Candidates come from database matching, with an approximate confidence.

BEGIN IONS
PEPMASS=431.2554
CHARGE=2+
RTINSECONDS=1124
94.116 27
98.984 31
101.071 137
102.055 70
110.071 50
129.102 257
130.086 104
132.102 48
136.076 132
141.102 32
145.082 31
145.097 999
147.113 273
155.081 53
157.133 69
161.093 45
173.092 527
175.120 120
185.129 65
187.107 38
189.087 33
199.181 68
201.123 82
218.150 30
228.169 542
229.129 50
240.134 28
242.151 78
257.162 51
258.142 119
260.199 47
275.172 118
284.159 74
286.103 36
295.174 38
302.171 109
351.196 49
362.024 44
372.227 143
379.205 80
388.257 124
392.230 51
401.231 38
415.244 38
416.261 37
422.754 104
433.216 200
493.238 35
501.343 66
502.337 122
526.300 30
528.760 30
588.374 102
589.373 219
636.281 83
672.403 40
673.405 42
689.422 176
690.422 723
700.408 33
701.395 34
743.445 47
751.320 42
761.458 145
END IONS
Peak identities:
- 145.097: a2
- 173.092: b2
- 147.113: y1
- 129.102: y1-18
- 689.422: y6
- 101.071: immonium Q
- 388.257: y3
- 258.142: y2-17
- 275.172: y2
- 302.171: int(TSL)
- 130.086: y1-17
- 588.374: y5
- 284.159: int(TSL-18)
- 501.343: y4
- 155.081: b2-18
- 257.162: y2-18
Hits: {"TATSLLQK": 0.99}
Modifications: none; Monoisotopic mass: 860.4967 Da; Intensity explained: 44%; Bonds covered: 6 of 7; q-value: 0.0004; Observed mass: 860.496 Da

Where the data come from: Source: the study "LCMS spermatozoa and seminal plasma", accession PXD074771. This sample is of Equus caballus origin. Recorded for this sample: material: spermatozoa (semen pellet). Proteolytic enzyme: trypsin. MS2 spectra: HCD, acquired on Q Exactive HF.